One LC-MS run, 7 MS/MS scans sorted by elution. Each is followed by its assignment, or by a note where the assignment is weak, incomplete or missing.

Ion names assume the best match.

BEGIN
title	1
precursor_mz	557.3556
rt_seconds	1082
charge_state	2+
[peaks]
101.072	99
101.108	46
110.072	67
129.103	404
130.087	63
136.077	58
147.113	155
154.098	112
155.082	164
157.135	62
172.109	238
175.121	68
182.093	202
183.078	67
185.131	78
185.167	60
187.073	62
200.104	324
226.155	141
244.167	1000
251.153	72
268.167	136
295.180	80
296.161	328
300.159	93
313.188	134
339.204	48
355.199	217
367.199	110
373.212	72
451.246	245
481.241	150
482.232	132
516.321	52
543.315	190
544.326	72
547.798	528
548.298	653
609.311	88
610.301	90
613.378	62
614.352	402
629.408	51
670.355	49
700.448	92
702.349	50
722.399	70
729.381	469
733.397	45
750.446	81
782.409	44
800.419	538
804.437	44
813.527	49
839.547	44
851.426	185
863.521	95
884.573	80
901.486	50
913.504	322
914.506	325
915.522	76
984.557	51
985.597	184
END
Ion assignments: y1 147.113, y5 516.321, y6 629.408, y7 700.448, y8 813.527, y9 884.573, y10 985.597, b9 839.547, y1-H2O 129.103, y1-NH3 130.087, a1 101.108, imm. Q 101.072
Assignment: KTALALGLAQK, 90%

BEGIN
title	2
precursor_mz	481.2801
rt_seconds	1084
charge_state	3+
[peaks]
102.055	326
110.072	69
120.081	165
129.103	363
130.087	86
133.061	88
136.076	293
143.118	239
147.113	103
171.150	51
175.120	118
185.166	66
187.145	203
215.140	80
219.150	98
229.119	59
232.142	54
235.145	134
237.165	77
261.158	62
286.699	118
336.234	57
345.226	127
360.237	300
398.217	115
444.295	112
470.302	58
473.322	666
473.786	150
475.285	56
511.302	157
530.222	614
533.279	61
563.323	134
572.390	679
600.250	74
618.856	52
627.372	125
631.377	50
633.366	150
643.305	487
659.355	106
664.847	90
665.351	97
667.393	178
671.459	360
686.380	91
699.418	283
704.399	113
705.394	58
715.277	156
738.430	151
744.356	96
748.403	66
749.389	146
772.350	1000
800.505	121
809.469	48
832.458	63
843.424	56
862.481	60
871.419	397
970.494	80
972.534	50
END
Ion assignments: y1 147.113, y2 261.158, y3 398.217, y4 511.302, y6 667.393, y7 738.430, y8 809.469, y9 972.534, b4 470.302, b5 633.366, b6 704.399, b8 832.458, y1-H2O 129.103, y1-NH3 130.087, imm. E 102.055, imm. H 110.072, imm. Y 136.076
Assignment: KIVEYAAGVLHNK, 99%

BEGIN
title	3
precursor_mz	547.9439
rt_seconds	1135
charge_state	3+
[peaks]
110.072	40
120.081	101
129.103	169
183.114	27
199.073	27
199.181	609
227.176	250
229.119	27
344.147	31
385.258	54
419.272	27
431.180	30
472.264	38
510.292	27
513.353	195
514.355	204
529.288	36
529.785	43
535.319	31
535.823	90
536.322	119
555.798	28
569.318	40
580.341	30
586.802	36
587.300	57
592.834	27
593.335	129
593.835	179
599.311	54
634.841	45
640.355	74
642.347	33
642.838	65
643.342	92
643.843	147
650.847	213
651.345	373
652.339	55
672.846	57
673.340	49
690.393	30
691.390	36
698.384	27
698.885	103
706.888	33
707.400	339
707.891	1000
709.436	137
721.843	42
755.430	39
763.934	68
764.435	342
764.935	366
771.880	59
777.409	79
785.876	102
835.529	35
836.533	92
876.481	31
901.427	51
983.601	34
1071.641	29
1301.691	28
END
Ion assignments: y4 569.318, y5 640.355, y6 777.409, y7 876.481, y9^2+ 555.798, y10^2+ 599.311, y11^2+ 672.846, y13^2+ 771.880, b2 183.114, y1-H2O 129.103, y12-NH3^2+ 721.843, imm. H 110.072, imm. F 120.081
Assignment: VT(-h2o)DFSSFVHAHREK, 30% / VTD(-h2o)FSSFVHAHREK, 10%
Localization is not certain.

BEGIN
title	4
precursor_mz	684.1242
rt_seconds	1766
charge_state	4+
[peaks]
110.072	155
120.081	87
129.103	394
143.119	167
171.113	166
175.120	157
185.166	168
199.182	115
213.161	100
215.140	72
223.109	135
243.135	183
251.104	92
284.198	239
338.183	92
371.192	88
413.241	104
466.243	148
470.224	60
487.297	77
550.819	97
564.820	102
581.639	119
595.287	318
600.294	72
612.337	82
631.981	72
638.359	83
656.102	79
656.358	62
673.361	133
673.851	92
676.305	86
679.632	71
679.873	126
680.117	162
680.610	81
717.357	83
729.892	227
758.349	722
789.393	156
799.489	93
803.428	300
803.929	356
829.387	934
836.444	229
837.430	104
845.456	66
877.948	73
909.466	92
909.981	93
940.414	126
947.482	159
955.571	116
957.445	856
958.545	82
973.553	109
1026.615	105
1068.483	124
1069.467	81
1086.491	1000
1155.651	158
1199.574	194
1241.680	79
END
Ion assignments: nothing assigned
Assignment: unidentified

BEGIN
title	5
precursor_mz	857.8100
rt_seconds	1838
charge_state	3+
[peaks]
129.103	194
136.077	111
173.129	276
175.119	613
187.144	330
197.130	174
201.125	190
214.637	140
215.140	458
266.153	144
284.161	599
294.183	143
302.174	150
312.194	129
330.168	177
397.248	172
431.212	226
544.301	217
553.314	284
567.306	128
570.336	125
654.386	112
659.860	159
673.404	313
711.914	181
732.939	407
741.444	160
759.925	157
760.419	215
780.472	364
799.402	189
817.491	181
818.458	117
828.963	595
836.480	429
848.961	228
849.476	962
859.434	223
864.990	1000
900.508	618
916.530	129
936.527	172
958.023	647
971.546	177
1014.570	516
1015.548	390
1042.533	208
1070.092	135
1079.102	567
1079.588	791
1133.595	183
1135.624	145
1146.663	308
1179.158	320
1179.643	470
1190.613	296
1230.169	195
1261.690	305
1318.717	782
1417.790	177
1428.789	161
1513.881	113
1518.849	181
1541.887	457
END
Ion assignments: nothing assigned
Assignment: no reliable match

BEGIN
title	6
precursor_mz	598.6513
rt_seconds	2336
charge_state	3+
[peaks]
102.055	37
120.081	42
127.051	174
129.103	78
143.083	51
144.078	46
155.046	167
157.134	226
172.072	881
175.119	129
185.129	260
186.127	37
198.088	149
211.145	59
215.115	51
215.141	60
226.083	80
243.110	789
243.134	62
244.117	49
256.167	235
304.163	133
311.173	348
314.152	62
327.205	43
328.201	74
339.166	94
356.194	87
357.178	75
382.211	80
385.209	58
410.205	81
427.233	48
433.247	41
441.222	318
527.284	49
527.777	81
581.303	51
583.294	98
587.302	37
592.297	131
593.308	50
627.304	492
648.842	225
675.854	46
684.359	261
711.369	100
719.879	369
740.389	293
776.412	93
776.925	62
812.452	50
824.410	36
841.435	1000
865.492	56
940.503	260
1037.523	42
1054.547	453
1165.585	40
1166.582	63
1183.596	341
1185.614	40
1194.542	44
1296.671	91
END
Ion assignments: y1 175.119, y2 304.163, y3 441.222, y4 627.304, y4^2+ 314.152, y6 841.435, y7 940.503, y8^2+ 527.777, y9 1183.596, y9^2+ 592.297, y10 1296.671, y10^2+ 648.842, y11^2+ 684.359, y12^2+ 719.879, y13^2+ 776.412, b2 172.072, b3 243.110, b4 356.194, b5 427.233, b8 740.389, b11 1054.547, y6-NH3 824.410, y9-H2O 1165.585, y9-H2O^2+ 583.294, y11-NH3^2+ 675.854, y12-NH3^2+ 711.369, b2-NH3 155.046, b3-NH3 226.083, b4-NH3 339.166, b5-NH3 410.205, b11-NH3 1037.523, a2 144.078, a3 215.115, a4 328.201, int AA 143.083, int AL-CO 157.134, int AL 185.129, int TL 215.141, int LE 243.134, int ALA 256.167, int ALAA 327.205, int LEN 357.178, int AALE 385.209, imm. E 102.055
Assignment: GNALAALENVTLWHER, 75%

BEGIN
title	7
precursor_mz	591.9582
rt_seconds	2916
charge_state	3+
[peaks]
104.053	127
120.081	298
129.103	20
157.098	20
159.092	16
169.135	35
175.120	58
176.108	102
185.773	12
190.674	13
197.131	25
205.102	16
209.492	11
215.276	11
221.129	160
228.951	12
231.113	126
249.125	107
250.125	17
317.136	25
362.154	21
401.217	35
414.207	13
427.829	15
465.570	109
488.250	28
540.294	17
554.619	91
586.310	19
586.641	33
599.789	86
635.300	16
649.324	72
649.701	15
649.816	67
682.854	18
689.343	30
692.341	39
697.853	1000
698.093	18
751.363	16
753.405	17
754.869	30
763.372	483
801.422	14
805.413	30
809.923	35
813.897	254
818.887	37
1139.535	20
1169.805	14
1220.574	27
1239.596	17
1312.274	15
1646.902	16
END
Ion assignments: y1 175.120, y3 401.217, y4 488.250, y6 692.341, y7 805.413, y10^2+ 599.789, y11^2+ 649.324, y12^2+ 697.853, y12^3+ 465.570, y13^2+ 763.372, y14^2+ 813.897, b2 249.125, b10 1139.535, y12-NH3^2+ 689.343, y13-NH3^2+ 754.869, b2-H2O 231.113, b3-H2O 362.154, a2 221.129, int PV-CO 169.135, int PV 197.131, imm. M 104.053, imm. F 120.081
Assignment: FTMPVLEELGFSPER with a sodium ion in place of a proton (+21.982 Da) (unlocalised), 90%

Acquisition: Material from Desulfofundulus sp. TPOSR was analysed. Recorded for this sample: strain: TPOSR (DSM 110707); genome: GCF_011393055.1; material: cells; treatment: lactate (20 mM) as electron donor; time: mid-exponential phase. Protease: trypsin. Acquisition: HCD on Orbitrap Exploris 480.